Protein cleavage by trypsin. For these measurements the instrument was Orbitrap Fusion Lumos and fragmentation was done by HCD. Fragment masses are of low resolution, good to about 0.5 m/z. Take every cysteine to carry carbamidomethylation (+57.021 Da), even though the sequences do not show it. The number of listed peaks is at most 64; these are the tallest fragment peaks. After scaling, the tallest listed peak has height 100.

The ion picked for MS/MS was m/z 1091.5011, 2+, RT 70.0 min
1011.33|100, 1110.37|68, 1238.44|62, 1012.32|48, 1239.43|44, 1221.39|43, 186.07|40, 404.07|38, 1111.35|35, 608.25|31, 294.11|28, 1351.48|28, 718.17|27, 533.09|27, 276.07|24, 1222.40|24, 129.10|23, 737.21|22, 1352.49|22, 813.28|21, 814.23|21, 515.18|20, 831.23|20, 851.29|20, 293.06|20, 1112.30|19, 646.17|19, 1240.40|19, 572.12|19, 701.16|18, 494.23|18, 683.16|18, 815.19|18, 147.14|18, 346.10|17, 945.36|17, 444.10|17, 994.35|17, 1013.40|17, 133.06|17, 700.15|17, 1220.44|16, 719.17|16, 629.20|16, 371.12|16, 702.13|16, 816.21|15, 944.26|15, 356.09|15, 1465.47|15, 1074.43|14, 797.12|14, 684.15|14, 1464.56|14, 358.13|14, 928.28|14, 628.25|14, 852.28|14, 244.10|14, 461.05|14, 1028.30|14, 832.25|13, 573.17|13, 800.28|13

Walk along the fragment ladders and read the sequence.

In neutral form, the 2+ precursor at m/z 1091.5011 has a mass of 2180.988 Da.

With water plus a proton (19.018) as the starting point, the y ladder from the C-terminus reads:
y1 147.14: +128.12 = K/Q
y2 294.11: +146.97 = F
y4 494.23: +200.12 = a gap consistent with A + E, or L/I + S, or T + V
y5 608.25: +114.02 = N
y6 737.21: +128.96 = E
y7 851.29: +114.08 = N
y8 1011.33: +160.04 = C(+57.02)
y9 1110.37: +99.04 = V
y10 1238.44: +128.07 = K/Q
y11 1351.48: +113.04 = L/I
y12 1464.56: +113.08 = L/I
Beyond the last y ion, up to the whole peptide (MH+): 717.43 = unidentified residues

b series, N-terminal end first, starting from the mass of a proton (1.007):
b2 186.07: +185.06 = a gap consistent with A + N, or G + K/Q
b3 346.10: +160.03 = C(+57.02)
b4 461.05: +114.95 = D
b6 718.17: +257.12 = a gap consistent with A + W, or C(+57.02) + P, or E + K/Q, or R + T
b7 831.23: +113.06 = L/I
b8 944.26: +113.03 = L/I

So far the sequence reads (185.06 Da)CD(257.12 Da)LL(K/Q)VCNEN(200.12 Da)F(K/Q), with masses in place of the unread parts. L stands for leucine or isoleucine, which have the same mass.

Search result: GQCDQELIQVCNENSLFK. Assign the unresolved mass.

The gap of 185.06 is GQ, calculated 185.080.
The gap of 257.12 is QE, calculated 257.101.
The gap of 200.12 is SL, calculated 200.116.
Whole peptide: calculated 2180.983 Da, measured 2180.988.

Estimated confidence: very high
Annotated peaks: y8 (1011.33), y9 (1110.37), y10 (1238.44), y8 isotope (1012.32), y10 isotope (1239.43), b2 (186.07), y9 isotope (1111.35), y5 (608.25), y2 (294.11), y11 (1351.48), b6 (718.17), y2-H2O (276.07), y6 (737.21), y11 isotope (1352.49), b7-H2O (813.28), b7 (831.23), y7 (851.29), b5-NH3 (572.12), b6-NH3 (701.16), y4 (494.23), y1 (147.14), b3 (346.10), b4-NH3 (444.10), y8-NH3 (994.35), b6-H2O (700.15), y10-H2O (1220.44), b6 isotope (719.17), b8 (944.26), y12 isotope (1465.47), y12 (1464.56), y7 isotope (852.28), b4 (461.05), b7 isotope (832.25)